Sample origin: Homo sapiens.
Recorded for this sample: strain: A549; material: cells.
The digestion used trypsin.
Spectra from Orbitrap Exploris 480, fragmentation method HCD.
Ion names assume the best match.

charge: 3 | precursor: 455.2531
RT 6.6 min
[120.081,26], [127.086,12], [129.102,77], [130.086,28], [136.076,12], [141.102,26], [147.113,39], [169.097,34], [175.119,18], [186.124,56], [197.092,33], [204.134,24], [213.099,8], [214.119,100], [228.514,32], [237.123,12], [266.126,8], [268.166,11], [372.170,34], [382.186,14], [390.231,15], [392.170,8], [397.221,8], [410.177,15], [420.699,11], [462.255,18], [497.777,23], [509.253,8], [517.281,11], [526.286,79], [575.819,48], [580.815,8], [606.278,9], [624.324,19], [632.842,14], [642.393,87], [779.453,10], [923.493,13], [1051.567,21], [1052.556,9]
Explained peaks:
147.113 → y(1) +K
642.393 → y(5)
779.453 → y(6) +H
390.231 → y(6)^2
462.255 → y(8)^2 +GS
497.777 → y(9)^2 +A
1051.567 → y(10) +G
526.286 → y(10)^2
575.819 → y(11)^2 +V
632.842 → y(12)^2 +N
214.119 → b(2) +VN
129.102 → y(1)-H2O
130.086 → y(1)-NH3
517.281 → y(10)-H2O^2
624.324 → y(12)-NH3^2
197.092 → b(2)-NH3
186.124 → a(2)
397.221 → internal-PNK(+57.02)
Likeliest peptide: VNVGAGSHPNK(+57.02)VK
Conf.: 70%
Also possible: none of these, probability 30%
Neutral mass: 1362.737 Da